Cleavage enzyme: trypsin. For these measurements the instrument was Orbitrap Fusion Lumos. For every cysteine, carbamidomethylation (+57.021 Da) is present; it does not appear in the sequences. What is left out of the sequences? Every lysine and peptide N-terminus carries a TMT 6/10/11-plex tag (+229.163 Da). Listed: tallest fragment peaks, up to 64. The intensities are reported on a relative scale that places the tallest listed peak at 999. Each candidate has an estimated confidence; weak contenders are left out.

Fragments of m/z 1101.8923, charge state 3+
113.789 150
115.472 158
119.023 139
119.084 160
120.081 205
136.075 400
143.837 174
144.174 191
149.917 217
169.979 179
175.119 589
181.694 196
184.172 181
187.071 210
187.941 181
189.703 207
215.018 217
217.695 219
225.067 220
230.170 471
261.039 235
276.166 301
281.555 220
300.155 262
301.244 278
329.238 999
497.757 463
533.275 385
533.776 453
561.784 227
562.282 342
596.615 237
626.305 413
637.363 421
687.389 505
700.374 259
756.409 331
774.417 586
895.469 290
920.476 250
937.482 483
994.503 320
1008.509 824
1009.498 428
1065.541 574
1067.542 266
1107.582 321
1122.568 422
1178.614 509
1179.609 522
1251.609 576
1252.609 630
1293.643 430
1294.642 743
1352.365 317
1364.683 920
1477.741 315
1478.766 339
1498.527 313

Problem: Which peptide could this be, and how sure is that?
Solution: VPSSSSYGAGELLDFSLADAVNQEFLTTR [secure, 99%]

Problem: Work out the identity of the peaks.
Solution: y1+ 175.119, y2+ 276.166, y5+ 637.363, y8+ 1008.509, y9+ 1107.582, y10+ 1178.614, y11+ 1293.643, b1+ 329.238, b5+ 687.389, b6+ 774.417, b7+ 937.482, b8+ 994.503, b9+ 1065.541, b10+ 1122.568, b11+ 1251.609, b12+ 1364.683, b6-H2O+ 756.409, a1+ 301.244, internal-GE 187.071, internal-GEL 300.155, Imm-F 120.081, Imm-Y 136.075, whole tag 230.170, y10+ isotope 1179.609, b11+ isotope 1252.609

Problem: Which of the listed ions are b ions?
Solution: b1, b5, b6, b7, b8, b9, b10, b11 and b12.

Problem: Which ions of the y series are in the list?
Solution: y1, y2, y5, y8, y9, y10 and y11.